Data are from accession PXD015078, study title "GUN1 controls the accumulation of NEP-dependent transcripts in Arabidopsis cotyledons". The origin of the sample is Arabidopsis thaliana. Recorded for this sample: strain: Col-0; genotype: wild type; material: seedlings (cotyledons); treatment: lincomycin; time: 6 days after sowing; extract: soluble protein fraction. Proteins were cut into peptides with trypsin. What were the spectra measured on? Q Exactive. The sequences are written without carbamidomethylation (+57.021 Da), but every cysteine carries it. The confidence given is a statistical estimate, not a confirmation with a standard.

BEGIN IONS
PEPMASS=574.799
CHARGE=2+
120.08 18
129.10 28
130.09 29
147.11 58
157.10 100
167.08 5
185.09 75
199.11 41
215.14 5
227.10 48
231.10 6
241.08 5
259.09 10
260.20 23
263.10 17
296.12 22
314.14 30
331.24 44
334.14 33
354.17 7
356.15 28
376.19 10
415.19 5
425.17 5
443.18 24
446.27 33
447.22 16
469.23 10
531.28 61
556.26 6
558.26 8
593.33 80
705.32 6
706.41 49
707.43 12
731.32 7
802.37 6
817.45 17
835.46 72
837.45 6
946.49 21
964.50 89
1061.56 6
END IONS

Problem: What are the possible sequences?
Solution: SPEEIFDALK
ID confidence: firm

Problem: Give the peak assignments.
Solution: 157.10 [a2+], 964.50 [y8+], 593.33 [y5+], 185.09 [b2+], 835.46 [y7+], 531.28 [y9++], 147.11 [y1+], 706.41 [y6+], 227.10 [internal PE], 331.24 [y3+], 199.11 [internal PE-CO], 334.14 [internal FDA], 446.27 [y4+], 314.14 [b3+], 130.09 [y1-NH3+], 129.10 [y1-H2O+], 356.15 [internal PEE], 443.18 [b4+], 260.20 [y2+], 296.12 [b3-H2O+], 946.49 [y8-H2O+], 120.08 [imm. F], 817.45 [y7-H2O+], 263.10 [internal FD], 376.19 [internal IFD], 469.23 [internal PEEI], 259.09 [internal EE], 556.26 [b5+], 231.10 [internal EE-CO], 1061.56 [y9+], 415.19 [a4+], 425.17 [b4-H2O+], 241.08 [internal EE-H2O], 167.08 [b2-H2O+]

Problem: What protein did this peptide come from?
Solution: Phosphoenolpyruvate carboxylase 3 (PPC3, Q84VW9), residues 153 to 162; number of other genes with the same peptide: 3.

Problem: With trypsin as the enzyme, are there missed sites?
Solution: None.

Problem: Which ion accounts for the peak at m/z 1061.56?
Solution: m/z 1061.56 corresponds to y9+, i.e. the last 9 residues (PEEIFDALK), charge 1+.